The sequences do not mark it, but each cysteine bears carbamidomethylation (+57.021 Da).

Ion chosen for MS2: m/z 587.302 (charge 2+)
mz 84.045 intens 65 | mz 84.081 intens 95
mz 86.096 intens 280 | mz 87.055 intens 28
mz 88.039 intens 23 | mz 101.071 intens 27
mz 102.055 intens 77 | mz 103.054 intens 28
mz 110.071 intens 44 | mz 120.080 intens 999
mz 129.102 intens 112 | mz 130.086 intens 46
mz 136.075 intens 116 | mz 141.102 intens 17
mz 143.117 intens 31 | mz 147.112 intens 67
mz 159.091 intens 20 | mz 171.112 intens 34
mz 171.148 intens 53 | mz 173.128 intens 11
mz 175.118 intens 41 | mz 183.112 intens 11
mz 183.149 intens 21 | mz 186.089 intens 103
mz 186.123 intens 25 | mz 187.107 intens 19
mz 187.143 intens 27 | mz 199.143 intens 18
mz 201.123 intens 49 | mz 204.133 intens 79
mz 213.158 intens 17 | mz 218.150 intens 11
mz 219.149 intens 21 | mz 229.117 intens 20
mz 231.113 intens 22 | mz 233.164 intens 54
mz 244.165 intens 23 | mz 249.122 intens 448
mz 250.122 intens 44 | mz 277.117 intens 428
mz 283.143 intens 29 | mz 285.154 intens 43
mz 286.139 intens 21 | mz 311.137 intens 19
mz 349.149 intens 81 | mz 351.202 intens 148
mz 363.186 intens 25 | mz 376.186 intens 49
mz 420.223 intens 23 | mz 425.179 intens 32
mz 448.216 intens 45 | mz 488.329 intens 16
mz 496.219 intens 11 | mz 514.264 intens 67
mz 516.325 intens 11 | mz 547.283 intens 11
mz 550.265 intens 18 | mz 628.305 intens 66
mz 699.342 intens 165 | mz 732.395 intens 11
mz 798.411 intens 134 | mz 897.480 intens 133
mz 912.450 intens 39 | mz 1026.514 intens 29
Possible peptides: {"FEVVANYFGK": "99%"}
Modified residues: none; Chemical formula: C57H80N12O15; Protein: Guanylate cyclase (MEDL_48996, A0A8S3TZ56); Protein positions: 404-413; Precursor neutral mass: 1172.589 Da
Annotated peaks:
- 120.080: imm(F)
- 249.122: a2
- 277.117: b2
- 699.342: y6
- 351.202: y3
- 798.411: y7
- 897.480: y8
- 136.075: imm(Y)
- 129.102: y1-H2O
- 84.081: imm(K-NH3)
- 349.149: int(ANY)
- 204.133: y2
- 102.055: imm(E)
- 147.112: y1
- 514.264: y4
- 628.305: y5
- 84.045: imm(E-H2O)
- 171.148: int(VV-CO)
- 201.123: int(EV-CO)
- 376.186: b3
- 130.086: y1-NH3
- 448.216: int(VANY)
- 285.154: int(VAN)
- 171.112: int(VA)
- 425.179: int(NYF)
- 143.117: int(VA-CO)
- 283.143: int(YF-CO)
- 1026.514: y9
- 87.055: imm(N)
- 186.123: y2-H2O
- 229.117: int(EV)
- 187.107: y2-NH3
- 311.137: int(YF)
- 199.143: int(VV)
- 496.219: int(ANYF)

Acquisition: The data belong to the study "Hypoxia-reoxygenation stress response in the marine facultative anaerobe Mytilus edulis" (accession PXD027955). Source species: Mytilus edulis. Sample details: material: digestive gland mitochondria; extract: phosphoprotein enrichment; treatment: normoxic control. Digested with trypsin. The instrument used was Q Exactive.